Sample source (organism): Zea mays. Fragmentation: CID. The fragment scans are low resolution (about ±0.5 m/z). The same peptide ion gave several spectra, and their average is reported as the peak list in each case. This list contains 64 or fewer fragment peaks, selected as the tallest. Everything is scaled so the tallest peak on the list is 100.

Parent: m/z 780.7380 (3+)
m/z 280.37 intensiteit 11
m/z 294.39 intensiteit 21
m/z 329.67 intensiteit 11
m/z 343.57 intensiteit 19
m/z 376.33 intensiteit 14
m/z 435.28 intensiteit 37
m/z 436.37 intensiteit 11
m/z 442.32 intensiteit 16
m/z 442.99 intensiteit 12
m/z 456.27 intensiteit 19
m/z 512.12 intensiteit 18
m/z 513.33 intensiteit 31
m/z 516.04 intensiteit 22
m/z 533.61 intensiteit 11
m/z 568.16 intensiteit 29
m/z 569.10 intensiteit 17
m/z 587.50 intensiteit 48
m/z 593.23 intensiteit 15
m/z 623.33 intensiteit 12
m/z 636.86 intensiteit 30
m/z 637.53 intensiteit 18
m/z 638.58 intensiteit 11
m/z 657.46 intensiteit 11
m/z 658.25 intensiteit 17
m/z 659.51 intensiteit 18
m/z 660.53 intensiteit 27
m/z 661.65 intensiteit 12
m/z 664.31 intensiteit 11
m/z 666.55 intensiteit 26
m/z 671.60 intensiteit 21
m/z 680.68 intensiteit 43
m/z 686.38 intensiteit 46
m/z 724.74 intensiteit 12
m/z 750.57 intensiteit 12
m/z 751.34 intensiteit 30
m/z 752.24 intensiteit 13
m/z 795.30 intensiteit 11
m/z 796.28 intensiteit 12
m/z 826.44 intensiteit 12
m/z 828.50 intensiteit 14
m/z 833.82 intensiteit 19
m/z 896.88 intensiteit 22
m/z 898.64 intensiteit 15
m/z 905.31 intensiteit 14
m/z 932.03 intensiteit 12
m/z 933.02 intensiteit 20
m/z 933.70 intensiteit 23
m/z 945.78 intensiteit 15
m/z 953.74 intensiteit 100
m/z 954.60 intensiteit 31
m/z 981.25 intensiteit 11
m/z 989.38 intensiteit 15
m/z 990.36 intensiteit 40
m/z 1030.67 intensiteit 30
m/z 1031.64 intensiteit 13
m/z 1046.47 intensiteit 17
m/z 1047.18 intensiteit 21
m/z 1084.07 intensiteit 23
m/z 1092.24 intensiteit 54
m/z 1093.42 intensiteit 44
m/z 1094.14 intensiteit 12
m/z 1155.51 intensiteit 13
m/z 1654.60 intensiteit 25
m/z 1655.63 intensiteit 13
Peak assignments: 435.28 [y3 +FIR], 664.31 [y5 +ND], 795.30 [y6 +M], 981.25 [y7 +W], 1155.51 [y9 +SS], 1654.60 [y13], 587.50 [b1 +(tmt)-K(tmt)], 294.39 [b1 2+], 686.38 [b2 +V], 456.27 [b4 2+ +PQ], 593.23 [b6 2+ +C(cam)N], 636.86 [b7 2+ +S], 680.68 [b8 2+ +S], 953.74 [b12 2+], 436.37 [y3 isotope], 1655.63 [y13 isotope]
Best candidate: (tmt)-K(tmt)VPQC(cam)NSSWMNDFIR (secure)
PTMs: a TMT 6/10/11-plex tag on the N-terminus, a TMT 6/10/11-plex tag on K1 and carbamidomethylation on C5
Formula: C97[13C]8H164N26[15N]2O28S2
Explained intensity: 33%